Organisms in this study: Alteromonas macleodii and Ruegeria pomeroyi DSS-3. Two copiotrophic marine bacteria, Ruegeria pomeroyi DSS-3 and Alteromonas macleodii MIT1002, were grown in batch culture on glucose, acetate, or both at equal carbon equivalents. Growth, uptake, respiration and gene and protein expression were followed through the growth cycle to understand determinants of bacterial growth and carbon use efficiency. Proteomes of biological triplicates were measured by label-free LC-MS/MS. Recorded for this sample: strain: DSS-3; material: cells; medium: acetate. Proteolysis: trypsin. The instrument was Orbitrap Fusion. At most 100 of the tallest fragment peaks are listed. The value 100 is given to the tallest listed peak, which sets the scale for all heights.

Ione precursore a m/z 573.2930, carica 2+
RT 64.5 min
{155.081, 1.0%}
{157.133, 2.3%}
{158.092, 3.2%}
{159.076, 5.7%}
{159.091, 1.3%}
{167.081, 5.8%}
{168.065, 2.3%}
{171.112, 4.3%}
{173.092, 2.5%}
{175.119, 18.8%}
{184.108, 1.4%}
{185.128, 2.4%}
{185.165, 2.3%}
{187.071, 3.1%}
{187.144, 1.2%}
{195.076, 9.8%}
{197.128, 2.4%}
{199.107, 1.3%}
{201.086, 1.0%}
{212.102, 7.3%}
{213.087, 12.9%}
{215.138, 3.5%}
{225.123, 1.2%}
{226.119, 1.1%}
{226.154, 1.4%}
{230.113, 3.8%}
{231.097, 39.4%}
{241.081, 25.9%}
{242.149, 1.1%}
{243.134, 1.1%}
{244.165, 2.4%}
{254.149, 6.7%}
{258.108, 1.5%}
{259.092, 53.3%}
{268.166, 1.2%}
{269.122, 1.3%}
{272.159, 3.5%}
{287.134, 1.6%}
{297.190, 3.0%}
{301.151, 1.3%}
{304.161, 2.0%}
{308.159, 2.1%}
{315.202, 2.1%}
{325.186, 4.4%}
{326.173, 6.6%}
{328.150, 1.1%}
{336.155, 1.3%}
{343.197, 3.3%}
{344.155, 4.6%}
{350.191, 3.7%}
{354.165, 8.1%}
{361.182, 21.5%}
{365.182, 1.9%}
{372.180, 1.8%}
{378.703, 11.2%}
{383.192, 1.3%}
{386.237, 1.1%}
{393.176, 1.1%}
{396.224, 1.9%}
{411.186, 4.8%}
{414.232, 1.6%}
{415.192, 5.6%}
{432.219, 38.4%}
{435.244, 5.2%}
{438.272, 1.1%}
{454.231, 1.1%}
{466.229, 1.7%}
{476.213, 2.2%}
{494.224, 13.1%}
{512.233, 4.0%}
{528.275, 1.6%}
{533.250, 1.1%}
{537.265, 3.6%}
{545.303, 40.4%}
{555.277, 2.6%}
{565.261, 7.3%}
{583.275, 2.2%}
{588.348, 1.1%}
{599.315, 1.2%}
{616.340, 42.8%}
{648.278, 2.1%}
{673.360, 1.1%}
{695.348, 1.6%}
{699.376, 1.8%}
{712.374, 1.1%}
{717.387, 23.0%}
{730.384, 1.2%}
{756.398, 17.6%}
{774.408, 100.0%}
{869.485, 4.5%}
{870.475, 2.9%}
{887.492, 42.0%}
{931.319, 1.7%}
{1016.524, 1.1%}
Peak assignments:
y1 +R: 175.12
y2 +E: 304.16
y3 +G: 361.18
y4 +A: 432.22
y5 +L: 545.30
y6 +A: 616.34
y7 +T: 717.39
y8 +G: 774.41
y9 +I: 887.49
b2 +EE: 259.09
y1-17: 158.09
y2-17: 287.13
y3-17: 344.16
y4-17: 415.19
y5-17: 528.28
y6-17: 599.32
y7-18: 699.38
y7-18^2+: 350.19
y8-18: 756.40
y8-18^2+: 378.70
y9-18: 869.49
y9-18^2+: 435.24
b2-18: 241.08
b3-18: 354.17
b4-18: 411.19
b5-18: 512.23
b6-18: 583.28
a2: 231.10
int(TA-18): 155.08
int(AL-28): 157.13
int(GT): 159.08
int(IG): 171.11
int(TA): 173.09
int(AL): 185.13
int(GE): 187.07
int(GTA-18): 212.10
int(EI-28): 215.14
int(EI-18): 225.12
int(GTA): 230.11
int(LAG): 242.15
int(EI): 243.13
int(IGT-18): 254.15
int(AGE): 258.11
int(IGT): 272.16
int(IGTA): 343.20
Rank 1: EEIGTALAGER
Conf.: almost certain, 99%
PTMs: none | Calculated monoisotopic mass: 1144.5724 Da | Error: -0.8 ppm | Intensity explained: 82% | Bonds covered: 9 of 10 | Species: Ruegeria pomeroyi | Precursor neutral mass: 1144.571 Da | Stretches of unproven order: none